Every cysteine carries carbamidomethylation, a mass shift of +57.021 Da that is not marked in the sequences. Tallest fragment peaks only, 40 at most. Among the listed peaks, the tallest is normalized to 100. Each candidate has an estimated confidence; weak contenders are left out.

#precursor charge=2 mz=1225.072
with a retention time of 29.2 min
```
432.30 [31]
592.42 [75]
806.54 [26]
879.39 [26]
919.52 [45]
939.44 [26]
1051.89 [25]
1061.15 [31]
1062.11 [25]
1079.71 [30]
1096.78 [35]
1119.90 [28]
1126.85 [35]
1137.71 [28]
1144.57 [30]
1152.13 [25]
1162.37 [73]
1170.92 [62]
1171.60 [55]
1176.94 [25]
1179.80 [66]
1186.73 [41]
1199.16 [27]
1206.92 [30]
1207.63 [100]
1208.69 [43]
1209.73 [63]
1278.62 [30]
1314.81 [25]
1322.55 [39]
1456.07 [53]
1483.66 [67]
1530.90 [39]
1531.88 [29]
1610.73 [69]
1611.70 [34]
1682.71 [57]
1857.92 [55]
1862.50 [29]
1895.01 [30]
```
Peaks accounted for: 432.30 [y(4)], 592.42 [y(5)], 806.54 [y(7)], 919.52 [y(8)], 1079.71 [y(9)], 1322.55 [y(12)], 1610.73 [y(15)], 1895.01 [y(18)], 1061.15 [y(20)^2], 1857.92 [b(18)], 1152.13 [y(22)-H2O^2], 879.39 [b(9)-NH3], 1611.70 [y(15) 13C]
Candidate sequences:
1. KLSPENVAGACEGGCLVDCGSLR (strong)
Matched intensity: 31%; Backbone bonds with an ion: 9 of 22; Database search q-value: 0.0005; Source protein: Phosphodiesterase (Pde6b, A6KPF9); Residues: 26-48; Protein's organism: Rattus norvegicus; Residues the ladder does not order: K1-S3, P4-E5, N6-A8, G9-C11, E12-G14, V17-D18, G20-R23

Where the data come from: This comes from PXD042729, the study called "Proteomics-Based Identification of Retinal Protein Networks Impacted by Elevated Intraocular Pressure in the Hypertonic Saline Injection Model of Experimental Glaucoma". Organism(s): Rattus norvegicus. Conditions of this sample: strain: Brown Norway; material: retina; health: ocular hypertension; treatment: hypertonic saline episcleral vein injection; time: 3 weeks after ocular hypertension. Digestion enzyme: trypsin. The instrument used was LTQ Orbitrap Velos. The fragment scans are low resolution (about ±0.5 m/z).